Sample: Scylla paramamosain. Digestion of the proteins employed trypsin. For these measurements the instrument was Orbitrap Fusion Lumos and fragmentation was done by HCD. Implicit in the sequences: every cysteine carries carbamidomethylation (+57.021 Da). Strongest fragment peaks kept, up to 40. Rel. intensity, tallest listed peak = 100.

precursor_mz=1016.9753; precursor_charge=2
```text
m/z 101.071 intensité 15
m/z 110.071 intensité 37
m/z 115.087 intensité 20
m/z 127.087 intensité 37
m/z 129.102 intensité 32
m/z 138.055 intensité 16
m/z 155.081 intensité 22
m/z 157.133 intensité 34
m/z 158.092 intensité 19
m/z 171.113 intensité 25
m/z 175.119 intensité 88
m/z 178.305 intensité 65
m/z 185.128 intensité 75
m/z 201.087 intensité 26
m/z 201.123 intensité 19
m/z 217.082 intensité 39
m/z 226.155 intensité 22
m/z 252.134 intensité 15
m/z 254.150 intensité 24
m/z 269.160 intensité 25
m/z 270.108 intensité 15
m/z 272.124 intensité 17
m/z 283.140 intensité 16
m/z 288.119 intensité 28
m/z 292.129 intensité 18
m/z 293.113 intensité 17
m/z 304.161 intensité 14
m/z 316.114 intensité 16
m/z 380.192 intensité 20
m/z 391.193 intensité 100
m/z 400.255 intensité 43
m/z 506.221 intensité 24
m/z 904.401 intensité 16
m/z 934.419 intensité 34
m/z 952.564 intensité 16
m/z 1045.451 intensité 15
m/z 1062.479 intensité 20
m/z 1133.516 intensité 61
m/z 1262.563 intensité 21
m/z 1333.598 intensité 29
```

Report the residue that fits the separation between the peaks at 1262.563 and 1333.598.
Measured gap 71.035 versus residue mass 71.037: a match to alanine (A).

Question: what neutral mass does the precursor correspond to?
Take the m/z, subtract 1.00728, multiply what remains by 2, and you get 2031.936 Da.

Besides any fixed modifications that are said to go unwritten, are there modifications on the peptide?
None.

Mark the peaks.
mz,ion
175.119,y1
304.161,y2
391.193,y3
506.221,y4
934.419,y8
1062.479,y9
1133.516,y10
1262.563,y11
1333.598,y12
185.128,b2
158.092,y1-NH3
1045.451,y9-NH3
157.133,a2
171.113,int(AV)
201.087,int(AE)
201.123,int(VT)
217.082,int(TD)
270.108,int(TDA-H2O)
272.124,int(AEA)
288.119,int(TDA)
316.114,int(DAE)
101.071,immonium Q

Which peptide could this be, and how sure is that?
IAVTDAEAEAQSNQVDSER
Match probability: 0.99

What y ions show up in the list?
y1, y2, y3, y4, y8, y9, y10, y11 and y12.

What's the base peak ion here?
The peak at m/z 391.193 comes from y3, that is, the last 3 residues (SER), charge 1+.

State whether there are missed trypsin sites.
No site was missed.